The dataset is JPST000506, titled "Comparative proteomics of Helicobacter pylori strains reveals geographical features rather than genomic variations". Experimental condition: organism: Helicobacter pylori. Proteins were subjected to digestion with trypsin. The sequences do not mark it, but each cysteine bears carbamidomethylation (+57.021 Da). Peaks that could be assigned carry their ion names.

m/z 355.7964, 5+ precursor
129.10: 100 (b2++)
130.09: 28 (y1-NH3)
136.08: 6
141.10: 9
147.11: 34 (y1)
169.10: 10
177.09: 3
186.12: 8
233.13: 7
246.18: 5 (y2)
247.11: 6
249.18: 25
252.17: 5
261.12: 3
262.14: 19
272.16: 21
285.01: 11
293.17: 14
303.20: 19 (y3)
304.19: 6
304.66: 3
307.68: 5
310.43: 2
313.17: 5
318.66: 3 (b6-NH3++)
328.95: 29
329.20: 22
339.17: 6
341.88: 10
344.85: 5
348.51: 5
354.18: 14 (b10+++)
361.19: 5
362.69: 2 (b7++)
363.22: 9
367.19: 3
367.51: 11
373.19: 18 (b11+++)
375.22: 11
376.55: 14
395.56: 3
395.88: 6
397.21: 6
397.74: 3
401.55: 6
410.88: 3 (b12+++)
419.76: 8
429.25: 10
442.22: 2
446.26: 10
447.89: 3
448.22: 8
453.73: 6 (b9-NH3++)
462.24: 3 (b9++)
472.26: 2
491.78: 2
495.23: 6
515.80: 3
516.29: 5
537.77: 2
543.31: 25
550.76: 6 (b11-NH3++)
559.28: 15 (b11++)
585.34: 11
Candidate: KKGSDHAAQHGIELGVK
Est. probability: 0.95
Other possibilities: none
Chemical formula: C76H127N25O24
Calculated mass: 1773.9486 Da